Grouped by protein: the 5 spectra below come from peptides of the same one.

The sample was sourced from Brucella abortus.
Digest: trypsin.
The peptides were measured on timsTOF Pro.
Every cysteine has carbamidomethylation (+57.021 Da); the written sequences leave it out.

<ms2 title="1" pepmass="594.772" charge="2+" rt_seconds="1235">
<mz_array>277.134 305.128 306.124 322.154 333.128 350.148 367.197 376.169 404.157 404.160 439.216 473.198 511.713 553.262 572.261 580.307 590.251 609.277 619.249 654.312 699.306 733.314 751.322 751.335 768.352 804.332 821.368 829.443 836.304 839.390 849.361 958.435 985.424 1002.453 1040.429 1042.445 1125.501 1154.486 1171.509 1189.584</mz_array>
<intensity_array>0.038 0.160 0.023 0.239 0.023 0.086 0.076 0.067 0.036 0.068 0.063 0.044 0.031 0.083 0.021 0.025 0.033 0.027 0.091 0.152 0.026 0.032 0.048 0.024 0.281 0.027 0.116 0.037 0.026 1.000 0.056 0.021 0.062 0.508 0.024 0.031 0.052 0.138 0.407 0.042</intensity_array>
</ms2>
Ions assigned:
- 367.197: y3
- 553.262: y5
- 277.134: y5^2
- 654.312: y6
- 768.352: y7
- 839.390: y8
- 1002.453: y9
- 350.148: b2
- 751.322: y7-NH3
- 376.169: y7-NH3^2
- 619.249: b5-NH3
- 804.332: b7-H2O
- 322.154: a2
Best hit: WYANTGEYGK
Confidence: 99%

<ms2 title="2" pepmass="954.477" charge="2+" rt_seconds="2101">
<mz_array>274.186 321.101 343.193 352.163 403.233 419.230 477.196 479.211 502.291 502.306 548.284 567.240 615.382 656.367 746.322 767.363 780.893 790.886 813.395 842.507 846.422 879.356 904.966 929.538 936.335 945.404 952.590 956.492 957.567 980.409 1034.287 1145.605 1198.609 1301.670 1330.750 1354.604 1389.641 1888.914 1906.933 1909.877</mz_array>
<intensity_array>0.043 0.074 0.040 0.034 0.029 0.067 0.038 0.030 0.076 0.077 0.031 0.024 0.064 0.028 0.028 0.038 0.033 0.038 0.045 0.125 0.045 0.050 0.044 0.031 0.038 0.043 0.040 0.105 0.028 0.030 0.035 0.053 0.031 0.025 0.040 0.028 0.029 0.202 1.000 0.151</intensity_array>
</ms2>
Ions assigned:
- 274.186: y2
- 403.233: y3
- 502.291: y4
- 615.382: y5
- 842.507: y7
- 929.538: y8
- 1145.605: y10
- 477.196: b4
- 780.893: y14-H2O^2
- 1389.641: b13-NH3
Best hit: LSEM[Oxidation]TNADTSLNIVEVR
Confidence: 99%

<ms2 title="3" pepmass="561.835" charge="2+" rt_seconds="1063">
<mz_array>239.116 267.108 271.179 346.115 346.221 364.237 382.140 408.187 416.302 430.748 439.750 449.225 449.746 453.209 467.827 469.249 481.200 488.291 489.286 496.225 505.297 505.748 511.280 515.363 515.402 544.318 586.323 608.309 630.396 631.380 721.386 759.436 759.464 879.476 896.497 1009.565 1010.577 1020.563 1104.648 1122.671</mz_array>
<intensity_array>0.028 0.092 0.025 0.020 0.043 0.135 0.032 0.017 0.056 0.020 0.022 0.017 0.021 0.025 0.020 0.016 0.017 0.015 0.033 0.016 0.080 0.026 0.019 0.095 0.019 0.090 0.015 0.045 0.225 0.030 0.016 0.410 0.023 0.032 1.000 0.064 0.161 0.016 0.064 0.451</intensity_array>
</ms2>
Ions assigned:
- 416.302: y3
- 515.363: y4
- 630.396: y5
- 759.436: y6
- 896.497: y7
- 1009.565: y8
- 505.297: y8^2
- 364.237: b3
- 608.309: b5
- 271.179: y2-NH3
- 879.476: y7-NH3
- 439.750: y7-H2O^2
- 346.221: b3-H2O
- 1122.671: prec
- 239.116: int(HE-CO)
- 267.108: int(HE)
- 382.140: int(HED)
Best hit: LLHEDVKIR
Confidence: 99%

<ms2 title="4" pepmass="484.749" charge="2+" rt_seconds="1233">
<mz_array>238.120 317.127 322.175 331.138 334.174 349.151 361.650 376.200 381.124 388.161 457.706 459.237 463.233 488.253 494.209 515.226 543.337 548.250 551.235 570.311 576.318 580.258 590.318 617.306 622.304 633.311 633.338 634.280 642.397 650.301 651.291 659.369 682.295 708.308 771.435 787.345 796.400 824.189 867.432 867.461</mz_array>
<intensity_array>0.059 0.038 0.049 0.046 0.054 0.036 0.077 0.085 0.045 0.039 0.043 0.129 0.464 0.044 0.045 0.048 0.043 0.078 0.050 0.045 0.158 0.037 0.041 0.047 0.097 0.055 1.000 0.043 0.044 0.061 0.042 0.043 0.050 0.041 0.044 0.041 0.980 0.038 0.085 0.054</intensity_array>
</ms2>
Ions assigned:
- 463.233: y4
- 576.318: y5
- 633.338: y6
- 796.400: y7
- 867.432: y8
- 488.253: b5-H2O
- 317.127: int(CGV)
- 334.174: int(YGI)
- 388.161: int(GICG)
- 494.209: int(YGIC)
Best hit: TAYGICGVK
Confidence: 99%

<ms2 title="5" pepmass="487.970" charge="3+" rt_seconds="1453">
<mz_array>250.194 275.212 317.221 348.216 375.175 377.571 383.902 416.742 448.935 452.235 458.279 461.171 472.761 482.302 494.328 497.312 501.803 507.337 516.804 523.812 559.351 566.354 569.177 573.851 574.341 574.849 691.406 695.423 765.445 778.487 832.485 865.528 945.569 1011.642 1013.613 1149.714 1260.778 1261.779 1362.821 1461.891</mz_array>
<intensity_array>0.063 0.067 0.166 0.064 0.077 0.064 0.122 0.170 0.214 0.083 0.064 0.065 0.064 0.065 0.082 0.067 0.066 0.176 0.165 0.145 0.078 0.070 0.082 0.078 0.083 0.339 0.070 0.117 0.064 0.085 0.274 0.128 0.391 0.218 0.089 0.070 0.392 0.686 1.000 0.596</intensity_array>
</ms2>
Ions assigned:
- 317.221: y3
- 1011.642: y10
- 574.849: y11^2
- 1261.779: y12
- 1362.821: y13
- 765.445: b7
- 516.804: b10^2
- 497.312: y10-H2O^2
- 482.302: prec-NH3^3
- 1461.891: prec
- 452.235: int(HSAR)
Best hit: VTIHSARPGIIIGK
Confidence: 99%

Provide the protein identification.
Small ribosomal subunit protein uS3 (rpsC, Q57CR4).

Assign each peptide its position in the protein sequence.
WYANTGEYGK (22-31), LLHEDVKIR (32-40), VTIHSARPGIIIGK (66-79), LSEMTNADTSLNIVEVR (91-107), TAYGICGVK (191-199).

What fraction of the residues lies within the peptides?
covered=59; length=236 residues; coverage=25%